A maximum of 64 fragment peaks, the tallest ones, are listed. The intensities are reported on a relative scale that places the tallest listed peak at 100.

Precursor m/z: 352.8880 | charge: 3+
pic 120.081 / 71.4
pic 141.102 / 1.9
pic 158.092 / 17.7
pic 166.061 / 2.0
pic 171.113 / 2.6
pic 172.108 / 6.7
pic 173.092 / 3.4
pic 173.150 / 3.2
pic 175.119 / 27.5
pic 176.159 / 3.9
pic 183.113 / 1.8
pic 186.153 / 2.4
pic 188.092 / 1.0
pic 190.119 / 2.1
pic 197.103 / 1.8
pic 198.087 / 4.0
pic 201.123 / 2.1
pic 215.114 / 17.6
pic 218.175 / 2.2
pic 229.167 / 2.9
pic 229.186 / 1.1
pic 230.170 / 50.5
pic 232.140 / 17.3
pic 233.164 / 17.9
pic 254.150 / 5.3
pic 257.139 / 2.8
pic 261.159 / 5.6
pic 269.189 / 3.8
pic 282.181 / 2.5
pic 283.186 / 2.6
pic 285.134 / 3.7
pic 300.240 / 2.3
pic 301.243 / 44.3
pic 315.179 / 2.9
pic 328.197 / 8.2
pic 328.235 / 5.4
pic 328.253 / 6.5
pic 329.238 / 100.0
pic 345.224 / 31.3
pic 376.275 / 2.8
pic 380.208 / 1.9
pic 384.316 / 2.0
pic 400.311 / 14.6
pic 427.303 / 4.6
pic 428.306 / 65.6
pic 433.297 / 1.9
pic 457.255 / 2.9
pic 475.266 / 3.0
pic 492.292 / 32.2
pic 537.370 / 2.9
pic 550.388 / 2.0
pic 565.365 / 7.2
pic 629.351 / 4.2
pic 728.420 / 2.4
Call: [+229.1629]-VVHFLGR 99%
Modified residues: a TMT 6/10/11-plex tag on the N-terminus; Elemental formula: C47[13C]4H82N13[15N]O10; Calculated mass: 1055.6443 Da; Precursor mass error: -2.0 ppm; Intensity explained: 87%; Cleavages seen: 6 of 6; Protein match: Glycogenin-1 (Gyg1, Q9R062)
Labelled peaks: 120.08 imm. F, 158.09 y1-NH3, 171.11 internal-LG, 175.12 y1, 215.11 y2-NH3, 230.17 whole tag, 232.14 y2, 233.16 internal-FL-CO, 257.14 internal-HF-CO, 261.16 internal-FL, 283.19 b3^2, 285.13 internal-HF, 301.24 a1, 315.18 y5^2, 328.20 y3-NH3, 329.24 b1, 345.22 y3, 400.31 a2, 428.31 b2, 475.27 y4-NH3, 492.29 y4, 537.37 a3, 565.37 b3, 629.35 y5, 728.42 y6

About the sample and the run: Organism: Mus musculus. Conditions of this sample: material: liver. The peptides result from digestion with trypsin. MS instrument: Q Exactive HF.